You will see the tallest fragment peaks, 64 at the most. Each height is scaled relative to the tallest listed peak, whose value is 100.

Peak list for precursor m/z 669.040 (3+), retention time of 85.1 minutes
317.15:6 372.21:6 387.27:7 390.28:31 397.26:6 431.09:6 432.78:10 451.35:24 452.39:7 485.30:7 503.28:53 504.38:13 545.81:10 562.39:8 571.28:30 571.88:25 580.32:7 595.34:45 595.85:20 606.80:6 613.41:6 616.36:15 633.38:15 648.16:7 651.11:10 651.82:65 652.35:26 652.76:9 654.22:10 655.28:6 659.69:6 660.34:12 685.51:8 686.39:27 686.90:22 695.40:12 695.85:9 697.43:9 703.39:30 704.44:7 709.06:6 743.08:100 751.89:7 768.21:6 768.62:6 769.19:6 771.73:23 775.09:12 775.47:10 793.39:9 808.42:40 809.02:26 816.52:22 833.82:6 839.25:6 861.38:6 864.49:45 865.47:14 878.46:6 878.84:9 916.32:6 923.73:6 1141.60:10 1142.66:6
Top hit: [TMTpro]-NTLC[Carbamidomethyl]APEVISLINTR (high)
Mods: a TMTpro tag on the N-terminus and carbamidomethylation on C4; Calculated mass: 2004.0999 Da; Matched intensity: 63%; Bond coverage: 9 of 14; From protein: FAS-associated factor 2 (FAF2, Q96CS3); Residues: 191-205; Order not shown by the fragments: N1-L3, P6-E7, N13-R15
Fragment annotation:
* 372.21 = y3-H2O
* 390.28 = y3
* 485.30 = y4-H2O
* 503.28 = y4
* 504.38 = y4 13C
* 545.81 = b7(2+)
* 562.39 = y10-H2O(2+)
* 571.28 = y10(2+)
* 595.34 = b8(2+)
* 606.80 = y11(2+)
* 616.36 = y5
* 633.38 = b3
* 651.82 = b9(2+)
* 686.39 = y6-NH3 or b10-H2O(2+)
* 686.90 = y12(2+)
* 695.40 = b10(2+)
* 703.39 = y6
* 704.44 = y6 13C
* 743.08 = b11-H2O(2+) or y13(2+)
* 751.89 = b11(2+)
* 775.47 = b4-H2O
* 793.39 = b4
* 808.42 = b12(2+)
* 816.52 = y7
* 864.49 = b5
* 1141.60 = y10
* 1142.66 = y10 13C

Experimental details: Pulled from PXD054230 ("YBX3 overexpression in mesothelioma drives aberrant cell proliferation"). The biological source of the sample is Homo sapiens. Sample details: material: cultured cells; mixed conditions: mesothelioma patient-derived cell lines 7T, 8T, 13T and healthy primary control cells. The peptides result from digestion with trypsin. Instrument: Orbitrap Fusion Lumos, CID. Fragment tolerance: 0.5 m/z.